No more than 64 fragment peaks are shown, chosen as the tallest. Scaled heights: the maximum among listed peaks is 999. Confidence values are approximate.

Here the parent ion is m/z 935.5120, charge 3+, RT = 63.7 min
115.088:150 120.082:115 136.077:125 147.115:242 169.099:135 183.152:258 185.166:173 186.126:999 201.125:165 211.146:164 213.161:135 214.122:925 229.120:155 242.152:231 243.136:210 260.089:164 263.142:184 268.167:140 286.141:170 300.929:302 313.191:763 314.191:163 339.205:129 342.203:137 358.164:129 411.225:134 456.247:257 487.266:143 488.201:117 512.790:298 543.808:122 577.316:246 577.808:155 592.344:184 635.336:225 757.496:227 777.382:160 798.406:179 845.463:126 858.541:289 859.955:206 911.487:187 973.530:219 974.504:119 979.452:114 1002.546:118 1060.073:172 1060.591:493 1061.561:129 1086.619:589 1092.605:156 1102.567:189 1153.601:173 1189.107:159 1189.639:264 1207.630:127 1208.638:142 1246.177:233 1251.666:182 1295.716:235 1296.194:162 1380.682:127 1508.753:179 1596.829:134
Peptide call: no reliable match
Observed mass: 2803.514 Da

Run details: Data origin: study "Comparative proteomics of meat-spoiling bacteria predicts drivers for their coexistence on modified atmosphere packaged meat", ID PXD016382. Conditions of this sample: material: bacterial cells; medium: meat simulation medium; time: exponential growth phase. Peptides were generated by digestion with trypsin. Spectra were acquired by HCD fragmentation; the instrument was Q Exactive HF-X.